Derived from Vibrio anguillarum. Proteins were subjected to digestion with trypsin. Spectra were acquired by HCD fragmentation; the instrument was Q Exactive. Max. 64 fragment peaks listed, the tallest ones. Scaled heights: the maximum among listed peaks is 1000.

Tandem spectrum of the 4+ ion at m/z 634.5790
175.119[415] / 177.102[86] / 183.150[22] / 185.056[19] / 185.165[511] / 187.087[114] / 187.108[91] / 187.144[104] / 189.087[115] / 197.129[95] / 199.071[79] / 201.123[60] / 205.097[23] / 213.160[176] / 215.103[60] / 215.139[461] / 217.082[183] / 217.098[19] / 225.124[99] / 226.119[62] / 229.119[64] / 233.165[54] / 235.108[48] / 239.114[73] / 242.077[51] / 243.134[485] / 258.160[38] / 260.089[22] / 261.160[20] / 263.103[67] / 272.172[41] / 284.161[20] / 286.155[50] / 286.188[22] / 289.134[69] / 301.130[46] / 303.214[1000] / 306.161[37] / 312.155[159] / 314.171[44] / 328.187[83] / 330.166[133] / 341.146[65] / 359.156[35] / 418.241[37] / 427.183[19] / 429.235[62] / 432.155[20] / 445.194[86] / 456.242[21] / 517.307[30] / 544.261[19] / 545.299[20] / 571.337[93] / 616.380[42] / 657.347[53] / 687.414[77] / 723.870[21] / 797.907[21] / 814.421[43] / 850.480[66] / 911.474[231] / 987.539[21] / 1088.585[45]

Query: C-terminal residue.
Arginine [R].

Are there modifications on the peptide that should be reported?
Nope.

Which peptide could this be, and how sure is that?
* VLDTLDVWFDSGVTHYAVVDKR: 99%

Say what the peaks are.
* 175.12 = y(1)
* 303.21 = y(2)
* 418.24 = y(3)
* 517.31 = y(4)
* 616.38 = y(5)
* 687.41 = y(6)
* 850.48 = y(7)
* 284.16 = y(7) 3+
* 987.54 = y(8)
* 1088.59 = y(9)
* 723.87 = y(13) 2+
* 213.16 = b(2)
* 328.19 = b(3)
* 429.24 = b(4)
* 657.35 = b(6)
* 286.19 = y(2)-NH3
* 185.17 = a(2)
* 187.11 = DV-CO internal
* 187.14 = TL-CO internal
* 189.09 = DT-CO internal
* 197.13 = TL-H2O internal
* 199.07 = DT-H2O internal
* 201.12 = VT internal
* 215.10 = DV internal
* 215.14 = TL internal
* 217.08 = DT internal
* 229.12 = LD internal
* 235.11 = YA internal
* 239.11 = TH internal
* 242.08 = DSG-H2O internal
* 258.16 = VW-CO internal
* 260.09 = DSG internal
* 263.10 = FD internal
* 286.16 = VW internal
* 301.13 = HY internal
* 312.16 = LDT-H2O internal
* 314.17 = VVD internal
* 330.17 = LDT internal
* 359.16 = DSGV internal
* 445.19 = DTLD internal

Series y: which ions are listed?
y1, y2, y3, y4, y5, y6, y7, y8, y9 and y13.